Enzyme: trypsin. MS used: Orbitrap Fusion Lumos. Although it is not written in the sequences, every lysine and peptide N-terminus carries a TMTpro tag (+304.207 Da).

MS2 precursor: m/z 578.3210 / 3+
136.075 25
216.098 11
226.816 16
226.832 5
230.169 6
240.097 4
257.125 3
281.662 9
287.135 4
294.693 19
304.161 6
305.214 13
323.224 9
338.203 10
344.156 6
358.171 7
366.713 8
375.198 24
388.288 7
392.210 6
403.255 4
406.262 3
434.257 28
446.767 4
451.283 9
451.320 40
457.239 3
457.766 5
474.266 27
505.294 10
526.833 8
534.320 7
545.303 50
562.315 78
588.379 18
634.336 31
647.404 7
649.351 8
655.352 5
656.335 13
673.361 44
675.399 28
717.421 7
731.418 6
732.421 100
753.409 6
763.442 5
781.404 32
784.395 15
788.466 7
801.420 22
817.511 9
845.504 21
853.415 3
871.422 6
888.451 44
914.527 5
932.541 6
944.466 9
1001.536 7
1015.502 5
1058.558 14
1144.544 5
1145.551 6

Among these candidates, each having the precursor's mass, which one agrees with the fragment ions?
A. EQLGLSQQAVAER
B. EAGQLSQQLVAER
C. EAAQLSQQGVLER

The answer is A. Number of matched b and y ions: 15 for A, 6 for B and 3 for C.

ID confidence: high
Matched peaks:
216.098,internal SQ
257.125,internal QQ
287.135,y2-17
304.161,y2
305.214,cleaved tag
344.156,internal SQQ
358.171,y3-17
375.198,y3
392.210,y7-18^2
406.262,a1
434.257,b1
457.239,y4-17
474.266,y4
534.320,a2
545.303,y5
562.315,b2
647.404,a3
655.352,y6-18
656.335,y6-17
673.361,y6
675.399,b3
732.421,b4
784.395,y7-17
801.420,y7
817.511,a5
845.504,b5
871.422,y8-17
888.451,y8
914.527,b6-18
932.541,b6
1001.536,y9
1058.558,y10
Probably mixed in: AEEFYAEHK/3 at m/z 577.98, with y1 451.320, b2 505.294, y2 588.379, b3 634.336, y3 717.421, b4 781.404, b5 944.466, b6 1015.502, b7 1144.544